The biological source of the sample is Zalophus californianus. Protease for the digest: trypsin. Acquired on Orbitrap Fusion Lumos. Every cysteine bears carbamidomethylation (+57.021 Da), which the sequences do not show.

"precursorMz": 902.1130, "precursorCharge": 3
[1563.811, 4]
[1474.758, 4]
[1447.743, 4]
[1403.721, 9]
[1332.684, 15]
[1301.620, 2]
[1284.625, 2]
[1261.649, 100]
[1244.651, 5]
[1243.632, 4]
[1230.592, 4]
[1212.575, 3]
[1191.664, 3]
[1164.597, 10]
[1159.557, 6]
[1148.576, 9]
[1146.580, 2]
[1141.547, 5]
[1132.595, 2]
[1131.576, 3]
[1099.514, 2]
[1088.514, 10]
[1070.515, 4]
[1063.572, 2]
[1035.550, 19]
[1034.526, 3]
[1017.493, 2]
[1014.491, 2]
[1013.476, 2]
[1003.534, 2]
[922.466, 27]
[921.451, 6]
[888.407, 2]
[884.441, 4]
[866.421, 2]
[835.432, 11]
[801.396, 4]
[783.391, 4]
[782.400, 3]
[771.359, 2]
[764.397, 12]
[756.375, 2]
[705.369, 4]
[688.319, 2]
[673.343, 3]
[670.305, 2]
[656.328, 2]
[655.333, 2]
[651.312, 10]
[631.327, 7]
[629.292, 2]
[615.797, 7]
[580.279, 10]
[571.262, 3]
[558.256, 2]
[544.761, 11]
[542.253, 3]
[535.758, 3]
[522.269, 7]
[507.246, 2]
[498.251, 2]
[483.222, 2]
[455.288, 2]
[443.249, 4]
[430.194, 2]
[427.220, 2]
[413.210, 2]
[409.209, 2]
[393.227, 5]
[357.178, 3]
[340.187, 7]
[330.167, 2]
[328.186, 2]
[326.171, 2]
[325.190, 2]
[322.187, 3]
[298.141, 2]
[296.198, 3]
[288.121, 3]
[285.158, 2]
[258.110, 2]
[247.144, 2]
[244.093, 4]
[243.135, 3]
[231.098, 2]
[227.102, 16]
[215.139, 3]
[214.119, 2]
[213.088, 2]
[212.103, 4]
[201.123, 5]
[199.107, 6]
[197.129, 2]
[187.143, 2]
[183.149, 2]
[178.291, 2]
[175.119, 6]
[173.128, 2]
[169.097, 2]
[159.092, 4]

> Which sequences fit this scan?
{"LSLETEGATEGAAAAAPELSALEEAFR": "90%"}

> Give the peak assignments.
169.097	internal AP
173.128	a2
175.119	y1
199.107	internal PE-CO
201.123	b2
213.088	internal ET-H2O
214.119	internal AAA
215.139	internal LE-CO
227.102	internal PE
231.098	internal ET
243.135	internal LE
258.110	internal EGA
285.158	internal AAAA
288.121	internal TEG
296.198	b3-H2O
298.141	internal APE
322.187	y2
330.167	internal SLE
340.187	internal PEL
393.227	y3
427.220	internal PELS
443.249	b4
522.269	y4
631.327	y11++
651.312	y5
655.333	b6-H2O
673.343	b6
764.397	y6
783.391	b8-H2O
801.396	b8
835.432	y7
884.441	b9-H2O
922.466	y8
1013.476	b10-H2O
1035.550	y9
1088.514	b11
1141.547	b12-H2O
1146.580	y10-H2O
1159.557	b12
1164.597	y10
1212.575	b13-H2O
1230.592	b13
1243.632	y11-H2O
1261.649	y11
1301.620	b14
1332.684	y12
1403.721	y13
1474.758	y14

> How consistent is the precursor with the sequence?
Since the calculated m/z is 902.1152, the error works out to -2.5 ppm.

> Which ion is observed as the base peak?
m/z 1261.649 = y11; the last 11 residues (PELSALEEAFR), charge 1+.

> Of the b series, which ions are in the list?
b2, b4, b6, b8, b11, b12, b13 and b14.